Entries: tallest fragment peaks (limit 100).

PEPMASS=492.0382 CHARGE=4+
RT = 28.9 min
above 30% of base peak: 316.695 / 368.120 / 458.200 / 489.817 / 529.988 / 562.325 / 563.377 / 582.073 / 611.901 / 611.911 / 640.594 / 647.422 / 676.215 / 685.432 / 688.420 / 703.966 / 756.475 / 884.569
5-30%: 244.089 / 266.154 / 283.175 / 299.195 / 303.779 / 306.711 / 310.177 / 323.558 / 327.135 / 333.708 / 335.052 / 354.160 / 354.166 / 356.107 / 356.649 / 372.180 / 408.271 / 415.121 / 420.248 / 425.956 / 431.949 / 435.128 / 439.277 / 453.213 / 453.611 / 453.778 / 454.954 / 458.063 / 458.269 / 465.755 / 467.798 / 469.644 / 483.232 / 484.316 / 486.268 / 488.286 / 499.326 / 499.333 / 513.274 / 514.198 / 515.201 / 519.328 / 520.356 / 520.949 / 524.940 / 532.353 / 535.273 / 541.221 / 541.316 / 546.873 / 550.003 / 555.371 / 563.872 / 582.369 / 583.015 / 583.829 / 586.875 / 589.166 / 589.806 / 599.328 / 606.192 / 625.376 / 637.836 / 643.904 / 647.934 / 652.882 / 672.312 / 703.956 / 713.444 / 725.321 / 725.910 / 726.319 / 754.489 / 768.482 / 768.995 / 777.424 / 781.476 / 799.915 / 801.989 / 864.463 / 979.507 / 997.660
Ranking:
1. WNEEIAPKIKAGQRVLI (confident, 99%)
Precursor error: +1.5 ppm
Bonds covered: 9 of 16
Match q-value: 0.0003
From protein: Phosphoglycerate mutase 2 (Pgam2, O70250)
Taxon: Mus musculus
Annotated peaks: [(756.475, "y7"), (647.422, "y12^2"), (884.569, "y8"), (611.901, "y11^2"), (563.377, "y10^2"), (685.432, "y6"), (703.966, "y13^2"), (431.949, "y12^3"), (408.271, "y11^3"), (672.312, "b5"), (499.333, "y9^2"), (726.319, "b6-17"), (469.644, "y13^3"), (725.321, "b6-18"), (768.482, "y14^2"), (997.660, "y9")]

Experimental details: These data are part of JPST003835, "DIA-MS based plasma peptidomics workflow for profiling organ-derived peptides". The specimen is from Mus musculus. Conditions of this sample: material: muscle; extract: endogenous peptide extract. No enzymatic digestion preceded the measurement of these peptides. The instrument in this experiment was timsTOF HT.